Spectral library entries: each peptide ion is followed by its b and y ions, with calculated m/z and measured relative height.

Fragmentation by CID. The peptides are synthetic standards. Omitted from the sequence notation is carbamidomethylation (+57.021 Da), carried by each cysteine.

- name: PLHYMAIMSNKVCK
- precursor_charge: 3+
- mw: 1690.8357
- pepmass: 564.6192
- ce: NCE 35
mz,Relative,Ion
741.357,100,y12(2+)
672.827,22,y11(2+)
735.382,17,y6
713.344,13,b6
826.428,11,b7
866.422,11,y7
797.899,8,y13(2+)
433.715,7,y7(2+)
591.296,7,y10(2+)
648.350,7,y5
534.307,6,y4
490.257,5,y8(2+)
348.203,5,b3
406.212,5,y3
773.372,5,b13(2+)
307.143,5,y2
693.357,5,b12(2+)
511.266,4,b4
211.144,4,b2
525.775,4,y9(2+)
368.195,3,y6(2+)
479.238,3,b8(2+)
357.176,3,b6(2+)
642.307,3,b5
957.469,2,b8
1181.584,2,y10
413.718,2,b7(2+)
979.506,2,y8
1050.543,1,y9
324.679,1,y5(2+)
321.657,1,b5(2+)
1044.500,1,b9
579.775,1,b10(2+)
1158.543,1,b10
256.137,1,b4(2+)
1344.647,1,y11
1385.707,1,b12
1286.638,1,b11

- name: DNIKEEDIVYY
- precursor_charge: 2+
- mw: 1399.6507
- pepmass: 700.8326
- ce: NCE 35
mz,Relative,Ion
1056.521,100,b9
610.296,71,b10(2+)
345.145,40,y2
957.452,26,b8
528.764,26,b9(2+)
1219.584,10,b10
672.324,10,y5
444.213,7,y3
1058.504,5,y8
729.341,5,b6
844.368,4,b7
643.319,4,y10(2+)
586.298,3,y9(2+)
479.230,3,b8(2+)
343.161,2,b3
471.256,2,b4
557.297,2,y4
930.409,2,y7
600.299,2,b5
801.367,1,y6
230.077,1,b2
1171.588,1,y9

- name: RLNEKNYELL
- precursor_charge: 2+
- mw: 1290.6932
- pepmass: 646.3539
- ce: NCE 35
mz,Relative,Ion
580.807,100,b9(2+)
513.278,37,b4
524.265,26,b8(2+)
755.416,18,b6
1047.522,16,b8
918.479,15,b7
641.373,14,b5
384.235,12,b3
245.186,7,y2
459.743,6,b7(2+)
270.192,5,b2
378.212,5,b6(2+)
779.430,4,y6
390.219,2,y6(2+)
537.292,2,y4
1135.599,1,y9
321.190,1,b5(2+)
454.740,1,y7(2+)
374.229,1,y3
1160.606,1,b9
1022.515,1,y8
908.472,1,y7
651.335,1,y5

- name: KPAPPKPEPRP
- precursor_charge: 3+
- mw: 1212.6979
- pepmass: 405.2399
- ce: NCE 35
mz,Relative,Ion
543.309,100,y10(2+)
471.774,84,b9(2+)
272.172,84,y2
498.267,79,y4
459.264,67,y8(2+)
249.637,38,y4(2+)
394.245,30,b4
491.298,27,b5
494.782,21,y9(2+)
226.155,17,b2
246.152,13,b5(2+)
358.726,12,b7(2+)
716.445,9,b7
297.192,8,b3
369.224,4,y3
410.737,4,y7(2+)
310.200,3,b6(2+)
549.825,3,b10(2+)
723.415,2,y6
820.468,1,y7
197.626,1,b4(2+)
917.520,1,y8
185.116,1,y3(2+)
116.071,1,y1
298.164,1,y5(2+)
149.100,1,b3(2+)
595.320,1,y5

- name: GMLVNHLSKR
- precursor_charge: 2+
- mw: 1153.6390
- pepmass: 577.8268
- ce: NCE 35
mz,Relative,Ion
754.432,100,y6
483.796,70,y8(2+)
640.389,50,y5
853.500,42,y7
427.254,38,y7(2+)
503.330,36,y4
390.246,33,y3
302.153,32,b3
765.408,28,b7
980.535,25,b9
377.720,16,y6(2+)
652.324,16,b6
549.316,15,y9(2+)
966.584,14,y8
175.119,11,y1
303.214,11,y2
852.440,9,b8
189.069,9,b2
401.222,6,b4
320.698,5,y5(2+)
515.265,2,b5
490.771,1,b9(2+)
383.207,1,b7(2+)
426.723,1,b8(2+)
326.665,1,b6(2+)
1097.625,1,y9

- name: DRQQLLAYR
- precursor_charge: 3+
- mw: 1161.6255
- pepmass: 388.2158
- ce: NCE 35
mz,Relative,Ion
409.219,100,y3
522.303,81,y4
377.714,74,b6(2+)
321.172,64,b5(2+)
641.337,25,b5
413.233,25,b7(2+)
528.253,23,b4
261.655,22,y4(2+)
338.182,19,y2
264.630,10,b4(2+)
382.227,9,y6(2+)
524.307,8,y8(2+)
318.197,6,y5(2+)
635.388,5,y5
400.194,4,b3
175.119,3,y1
205.113,3,y3(2+)
446.256,3,y7(2+)
494.764,2,b8(2+)
272.135,2,b2
754.421,1,b6
169.595,1,y2(2+)
825.458,1,b7
763.446,1,y6

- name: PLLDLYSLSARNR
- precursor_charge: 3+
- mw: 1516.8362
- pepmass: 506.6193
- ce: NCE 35
mz,Relative,Ion
710.899,100,y12(2+)
597.815,57,y10(2+)
540.301,35,y9(2+)
211.144,26,b2
439.255,9,b4
324.228,5,b3
402.228,4,y7(2+)
552.339,3,b5
715.403,2,b6
716.416,2,y6
302.170,1,y5(2+)
358.712,1,y6(2+)
175.119,1,y1
603.332,1,y5
483.759,1,y8(2+)
802.435,1,b7
445.263,1,y3
258.654,1,y4(2+)
803.448,1,y7
289.162,1,y2
516.300,1,y4
915.519,1,b8
223.135,1,y3(2+)
1002.551,1,b9
966.512,1,y8
1073.588,1,b10
1229.689,1,b11
145.085,1,y2(2+)
1079.596,1,y9

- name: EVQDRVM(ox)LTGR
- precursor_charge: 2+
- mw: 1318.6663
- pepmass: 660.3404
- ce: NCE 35
mz,Relative,Ion
628.305,100,b5
424.742,7,y7(2+)
595.819,4,y10(2+)
593.308,2,y5
446.272,1,y4
692.376,1,y6
333.188,1,y3
232.140,1,y2
1145.562,1,b10
472.204,1,b4
874.409,1,b7
482.256,1,y8(2+)
727.373,1,b6
987.493,1,b8
1088.541,1,b9
546.285,1,y9(2+)
573.285,1,b10(2+)
494.250,1,b8(2+)
357.177,1,b3
848.477,1,y7
229.118,1,b2
544.774,1,b9(2+)
1091.563,1,y9
346.692,1,y6(2+)
297.157,1,y5(2+)
963.504,1,y8
364.190,1,b6(2+)
314.656,1,b5(2+)